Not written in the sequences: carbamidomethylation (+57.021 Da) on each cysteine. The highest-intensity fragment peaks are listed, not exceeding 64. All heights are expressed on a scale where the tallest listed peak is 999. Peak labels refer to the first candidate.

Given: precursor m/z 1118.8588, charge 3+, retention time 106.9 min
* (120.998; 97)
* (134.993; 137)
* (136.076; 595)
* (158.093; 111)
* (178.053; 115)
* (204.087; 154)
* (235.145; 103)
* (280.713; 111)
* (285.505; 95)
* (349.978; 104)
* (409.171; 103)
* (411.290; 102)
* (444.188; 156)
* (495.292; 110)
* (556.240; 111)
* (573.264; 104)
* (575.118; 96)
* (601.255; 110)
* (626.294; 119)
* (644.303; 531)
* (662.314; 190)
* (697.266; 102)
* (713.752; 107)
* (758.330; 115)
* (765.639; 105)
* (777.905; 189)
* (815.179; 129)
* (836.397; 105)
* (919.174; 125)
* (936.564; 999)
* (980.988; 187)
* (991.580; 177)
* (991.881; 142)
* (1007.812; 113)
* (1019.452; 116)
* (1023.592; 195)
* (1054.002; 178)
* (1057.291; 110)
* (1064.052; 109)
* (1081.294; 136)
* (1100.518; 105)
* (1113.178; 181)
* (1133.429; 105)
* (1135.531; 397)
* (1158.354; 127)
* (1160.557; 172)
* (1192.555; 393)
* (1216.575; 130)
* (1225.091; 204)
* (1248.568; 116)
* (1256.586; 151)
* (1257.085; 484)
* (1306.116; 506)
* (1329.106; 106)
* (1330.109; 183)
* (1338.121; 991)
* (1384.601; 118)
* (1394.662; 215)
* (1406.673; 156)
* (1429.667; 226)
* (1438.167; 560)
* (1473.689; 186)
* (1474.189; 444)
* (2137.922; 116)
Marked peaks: y8+ 936.56; y23++ 1338.12; Y immonium 136.08; y25++ 1438.17; y23-CH4SO++ 1306.12; y26++ isotope 1474.19; y20++ 1135.53; y21++ 1192.56; y25-NH3++ 1429.67; y24++ 1394.66; y9+ 1023.59; b7-H2O+ 662.31; y14++ 777.91; y26++ 1473.69; prec-NH3+++ 1113.18; y19++ 1054.00; y21-CH4SO++ 1160.56; y22++ 1256.59; b11+ 1248.57; y1-NH3+ 158.09; y23-H2O++ 1329.11; b4+ 409.17
Best candidate: GSYTASIYQNYM(ox)GNSFSGYSHSPPLLQVNR (probable)
Modified residues: oxidation on M12; Molecular formula: C148H216N40O48S; Explained intensity: 55%; Protein: Nuclear factor interleukin-3-regulated protein (NFIL3, Q16649); Protein's organism: Homo sapiens; Neutral mass: 3353.555 Da

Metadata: The analysed material came from Homo sapiens. Sample details: strain: U2OS; material: cells; method: Q Exactive HF. Enzymatic digestion was performed using trypsin. MS/MS fragmentation: HCD.